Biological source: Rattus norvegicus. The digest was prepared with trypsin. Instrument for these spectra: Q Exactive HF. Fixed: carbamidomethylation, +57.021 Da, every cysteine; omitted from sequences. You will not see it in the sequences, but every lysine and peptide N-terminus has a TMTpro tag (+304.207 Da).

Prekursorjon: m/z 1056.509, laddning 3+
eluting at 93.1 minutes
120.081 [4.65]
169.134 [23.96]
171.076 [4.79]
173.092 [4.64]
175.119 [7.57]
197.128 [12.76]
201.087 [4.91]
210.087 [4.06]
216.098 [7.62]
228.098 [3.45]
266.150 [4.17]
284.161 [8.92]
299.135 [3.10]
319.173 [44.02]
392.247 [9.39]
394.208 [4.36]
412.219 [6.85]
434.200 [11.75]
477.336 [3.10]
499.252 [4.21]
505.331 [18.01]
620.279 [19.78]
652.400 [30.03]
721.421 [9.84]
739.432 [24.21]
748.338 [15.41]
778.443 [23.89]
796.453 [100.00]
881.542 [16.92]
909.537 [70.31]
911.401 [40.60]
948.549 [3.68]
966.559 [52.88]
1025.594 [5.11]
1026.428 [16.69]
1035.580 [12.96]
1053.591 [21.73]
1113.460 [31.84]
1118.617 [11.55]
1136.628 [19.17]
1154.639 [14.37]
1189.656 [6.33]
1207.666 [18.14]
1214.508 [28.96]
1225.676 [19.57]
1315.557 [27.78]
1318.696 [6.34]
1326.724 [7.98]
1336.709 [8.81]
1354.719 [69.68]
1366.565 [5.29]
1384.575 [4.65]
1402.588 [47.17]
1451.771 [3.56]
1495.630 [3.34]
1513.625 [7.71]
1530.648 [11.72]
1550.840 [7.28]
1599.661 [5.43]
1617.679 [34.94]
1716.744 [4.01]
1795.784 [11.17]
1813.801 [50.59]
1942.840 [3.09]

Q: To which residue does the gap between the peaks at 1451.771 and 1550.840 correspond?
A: The residue matching the gap of 99.069 is valine (V), residue mass 99.068.

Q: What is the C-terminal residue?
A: That is arginine (R).

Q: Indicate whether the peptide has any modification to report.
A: No, there is none to report.

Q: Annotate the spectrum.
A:
  175.12 y1
  319.17 y3
  434.20 y4
  620.28 y5
  748.34 y6
  911.40 y7
  1026.43 y8
  1113.46 y9
  1214.51 y10
  1315.56 y11
  1402.59 y12
  1530.65 y13
  1617.68 y14
  1716.74 y15
  1813.80 y16
  1942.84 y17
  392.25 b1
  505.33 b2
  652.40 b3
  739.43 b4
  796.45 b5
  909.54 b6
  966.56 b7
  1053.59 b8
  1154.64 b9
  1225.68 b10
  1354.72 b11
  1451.77 b12
  1550.84 b13
  1384.58 y12-H2O
  1513.63 y13-NH3
  1599.66 y14-H2O
  1795.78 y16-H2O
  721.42 b4-H2O
  778.44 b5-H2O
  948.55 b7-H2O
  1035.58 b8-H2O
  1136.63 b9-H2O
  1207.67 b10-H2O
  1336.71 b11-H2O
  477.34 a2
  881.54 a6
  1025.59 a8
  1326.72 a11
  169.13 int(PV-CO)
  173.09 int(TA)
  197.13 int(PV)
  201.09 int(AE)
  216.10 int(SQ)
  266.15 int(PVS-H2O)
  284.16 int(PVS)
  412.22 int(PVSQ)
  499.25 int(PVSQS)
  120.08 immonium F

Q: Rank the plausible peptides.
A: SIFSGIGSTAEPVSQSTTSDYQWDGSR
Posterior probability: 0.99
Alternative assignments: -

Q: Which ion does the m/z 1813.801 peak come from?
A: You are looking at y16 at m/z 1813.801, which corresponds to the last 16 residues (PVSQSTTSDYQWDGSR), charge 1+.